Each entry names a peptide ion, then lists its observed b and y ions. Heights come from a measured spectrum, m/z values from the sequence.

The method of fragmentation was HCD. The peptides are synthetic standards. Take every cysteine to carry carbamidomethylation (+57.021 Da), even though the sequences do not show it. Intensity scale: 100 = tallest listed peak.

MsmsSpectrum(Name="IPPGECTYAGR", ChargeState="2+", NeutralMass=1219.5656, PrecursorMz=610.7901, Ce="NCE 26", mz=[175.1190, 211.1441, 232.1404, 308.1969, 466.2408, 494.2609, 505.7216, 554.2480, 567.2885, 727.3192, 856.3618, 913.3832, 1010.4360, 1107.4888], abundance=[1, 11, 1, 1, 1, 1, 15, 100, 1, 1, 1, 2, 39, 2], assignment=["y1", "b2", "y2", "b3", "y4", "b5", "y9²⁺", "y10²⁺", "y5", "y6", "y7", "y8", "y9", "y10"])

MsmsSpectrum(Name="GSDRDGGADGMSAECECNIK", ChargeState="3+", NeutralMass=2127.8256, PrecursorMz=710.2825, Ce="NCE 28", mz=[147.1128, 260.1969, 374.2398, 412.1755, 416.1650, 444.6758, 476.6968, 510.1960, 512.2153, 531.2158, 534.2704, 553.7120, 555.7313, 589.2305, 645.2587, 663.3130, 716.2958, 823.3437, 831.3228, 888.3442, 935.3798, 952.3863, 1019.3847, 1023.4234, 1106.4167, 1110.4554, 1177.4539, 1306.4965], abundance=[24, 5, 15, 16, 4, 22, 11, 6, 6, 4, 32, 15, 23, 5, 11, 51, 20, 100, 40, 76, 13, 90, 50, 52, 17, 72, 13, 10], assignment=["y1", "y2", "y3", "y6²⁺", "b9²⁺", "b10²⁺", "y7²⁺", "b11²⁺", "y8²⁺", "b5", "y4", "b12²⁺", "y9²⁺", "b13²⁺", "b7", "y5", "b8", "y6", "b9", "b10", "y17²⁺", "y7", "b11", "y8", "b12", "y9", "b13", "b14"])

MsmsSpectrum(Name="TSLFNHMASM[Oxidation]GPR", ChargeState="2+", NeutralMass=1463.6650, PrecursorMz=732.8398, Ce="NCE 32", mz=[175.1190, 189.0870, 272.1717, 302.1711, 329.1932, 449.2395, 451.7022, 476.2286, 508.7237, 563.2606, 582.2579, 634.2977, 638.7999, 682.3159, 765.3382, 831.3818, 902.3971, 902.4189, 1016.4401, 1163.5084, 1276.5925], abundance=[48, 52, 18, 43, 28, 18, 43, 10, 44, 36, 42, 82, 44, 37, 98, 21, 100, 100, 70, 28, 7], assignment=["y1", "b2", "y2", "b3", "y3", "b4", "y8²⁺", "y4", "y9²⁺", "y5", "y10²⁺", "y6", "y11²⁺", "y12²⁺", "y7", "b7", "y8", "b8", "y9", "y10", "y11"])

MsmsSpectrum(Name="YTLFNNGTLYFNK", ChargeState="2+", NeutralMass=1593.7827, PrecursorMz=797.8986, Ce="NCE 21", mz=[147.1128, 261.1557, 265.1183, 378.2024, 408.2242, 525.2708, 535.7669, 571.2875, 609.3011, 639.3137, 665.8431, 684.3715, 716.3670, 753.3566, 785.4192, 810.3781, 842.4407, 911.4258, 956.4836, 1024.5098, 1070.5265, 1187.5731, 1217.5950, 1330.6790, 1334.6416, 1431.7267, 1448.6844], abundance=[16, 65, 60, 26, 92, 23, 4, 66, 14, 14, 100, 24, 21, 11, 12, 4, 45, 3, 38, 8, 88, 11, 82, 35, 6, 5, 4], assignment=["y1", "y2", "b2", "b3", "y3", "b4", "y9²⁺", "y4", "y10²⁺", "b5", "y11²⁺", "y5", "y12²⁺", "b6", "y6", "b7", "y7", "b8", "y8", "b9", "y9", "b10", "y10", "y11", "b11", "y12", "b12"])

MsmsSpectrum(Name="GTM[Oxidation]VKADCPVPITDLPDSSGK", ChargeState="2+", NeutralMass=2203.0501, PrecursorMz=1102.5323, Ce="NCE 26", mz=[306.1118, 378.1983, 405.1802, 590.2780, 604.3123, 703.3621, 719.3392, 818.3890, 879.3699, 900.4459, 919.4367, 949.9800, 1075.4911, 1129.5735, 1285.6279, 1325.6947, 1485.7253, 1501.7025, 1600.7523, 1671.7894], abundance=[23, 33, 20, 79, 20, 57, 43, 7, 20, 10, 33, 6, 79, 100, 15, 33, 25, 10, 7, 7], assignment=["b3", "y4", "b4", "y6", "b6", "y7", "b7", "y8", "b8", "y17²⁺", "y9", "y18²⁺", "b10", "y11", "b12", "y13", "y14", "b14", "y15", "y16"])

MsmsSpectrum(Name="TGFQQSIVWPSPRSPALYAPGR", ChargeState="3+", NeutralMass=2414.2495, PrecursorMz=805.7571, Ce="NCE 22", mz=[159.0764, 165.1002, 306.1448, 329.1932, 434.2034, 562.2620, 592.8304, 636.3464, 649.2940, 676.3777, 684.8727, 762.3781, 777.9124, 786.4019, 827.4467, 861.4465, 883.9886, 927.5047, 991.5340, 1047.5258, 1055.5632, 1144.5786], abundance=[1, 1, 10, 1, 17, 15, 8, 6, 7, 1, 100, 11, 94, 3, 70, 16, 26, 57, 46, 14, 14, 2], assignment=["b2", "y3²⁺", "b3", "y3", "b4", "b5", "y11²⁺", "y12²⁺", "b6", "y6", "y13²⁺", "b7", "y14²⁺", "b14²⁺", "y15²⁺", "b8", "y16²⁺", "y17²⁺", "y18²⁺", "b9", "y19²⁺", "b10"])